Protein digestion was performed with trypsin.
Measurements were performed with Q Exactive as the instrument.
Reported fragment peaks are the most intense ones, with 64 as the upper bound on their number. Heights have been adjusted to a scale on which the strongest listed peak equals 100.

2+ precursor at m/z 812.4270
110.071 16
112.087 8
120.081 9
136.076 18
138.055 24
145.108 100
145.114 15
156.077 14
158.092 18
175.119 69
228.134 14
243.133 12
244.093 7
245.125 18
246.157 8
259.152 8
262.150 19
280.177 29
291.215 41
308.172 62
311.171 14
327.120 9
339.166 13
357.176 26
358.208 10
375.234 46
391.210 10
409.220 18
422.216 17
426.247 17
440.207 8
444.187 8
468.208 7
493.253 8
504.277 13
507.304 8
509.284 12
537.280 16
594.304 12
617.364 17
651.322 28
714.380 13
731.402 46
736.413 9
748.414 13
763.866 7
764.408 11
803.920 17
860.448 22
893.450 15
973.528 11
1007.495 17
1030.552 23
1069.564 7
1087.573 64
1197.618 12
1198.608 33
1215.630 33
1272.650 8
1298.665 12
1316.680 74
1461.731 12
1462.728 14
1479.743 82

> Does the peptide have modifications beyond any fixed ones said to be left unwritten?
Yes. Present: an iTRAQ 4-plex tag on the N-terminus.

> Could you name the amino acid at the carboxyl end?
Arginine [R].

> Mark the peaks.
175.119 (y(1)); 262.150 (y(2)); 375.234 (y(3)); 504.277 (y(4)); 617.364 (y(5)); 731.402 (y(6)); 860.448 (y(7)); 973.528 (y(8)); 1030.552 (y(9)); 1087.573 (y(10)); 1215.630 (y(11)); 1316.680 (y(12)); 308.172 (b(1)); 409.220 (b(2)); 537.280 (b(3)); 594.304 (b(4)); 651.322 (b(5)); 764.408 (b(6)); 893.450 (b(7)); 1007.495 (b(8)); 158.092 (y(1)-17); 245.125 (y(2)-17); 358.208 (y(3)-17); 714.380 (y(6)-17); 422.216 (y(7)-17^2); 1069.564 (y(10)-18); 1197.618 (y(11)-18); 1198.608 (y(11)-17); 1298.665 (y(12)-18); 391.210 (b(2)-18); 280.177 (a(1)); 509.284 (a(3)); 736.413 (a(6)); 803.920 (precursor-17^2); 228.134 (int(NL)); 243.133 (int(LE)); 244.093 (int(EN)); 339.166 (int(LEN-18)); 357.176 (int(LEN)); 112.087 (imm R-17); 136.076 (imm Y); 145.108 (intact tag)

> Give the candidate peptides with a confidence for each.
* (+144.10)-YTQGGLENLELSR | 0.99